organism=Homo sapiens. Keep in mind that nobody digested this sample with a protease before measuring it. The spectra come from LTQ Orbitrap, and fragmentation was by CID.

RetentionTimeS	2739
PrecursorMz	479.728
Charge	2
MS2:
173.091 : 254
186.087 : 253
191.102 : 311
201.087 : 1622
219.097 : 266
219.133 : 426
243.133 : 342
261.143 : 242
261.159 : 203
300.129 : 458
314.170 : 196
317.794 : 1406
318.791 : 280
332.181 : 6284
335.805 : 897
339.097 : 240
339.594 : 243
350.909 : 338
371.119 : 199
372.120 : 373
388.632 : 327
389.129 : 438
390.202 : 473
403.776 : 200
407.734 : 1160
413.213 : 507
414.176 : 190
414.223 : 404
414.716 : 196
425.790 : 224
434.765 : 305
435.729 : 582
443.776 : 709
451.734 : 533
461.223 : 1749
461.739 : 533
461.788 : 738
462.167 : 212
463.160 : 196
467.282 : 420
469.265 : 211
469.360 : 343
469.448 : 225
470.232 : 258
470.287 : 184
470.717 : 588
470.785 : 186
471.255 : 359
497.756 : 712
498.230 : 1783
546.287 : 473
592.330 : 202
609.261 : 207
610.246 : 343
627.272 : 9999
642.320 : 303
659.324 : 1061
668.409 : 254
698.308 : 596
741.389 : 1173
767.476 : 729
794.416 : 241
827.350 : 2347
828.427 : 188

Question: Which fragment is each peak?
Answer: 261.143 is y2 +EL; 332.181 is y3 +A; 461.223 is y4 +E; 659.324 is y6 +PT; 186.087 is b2 +GQ; 300.129 is b3 +N; 498.230 is b5 +PT; 627.272 is b6 +E; 698.308 is b7 +A; 827.350 is b8 +E; 243.133 is y2-H2O; 314.170 is y3-H2O; 609.261 is b6-H2O; 610.246 is b6-NH3; 470.232 is a5; 470.717 is p-H2O++; 173.091 is internal EA-CO; 201.087 is internal EA

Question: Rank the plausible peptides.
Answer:
#1 GQNPTEAEL (secure)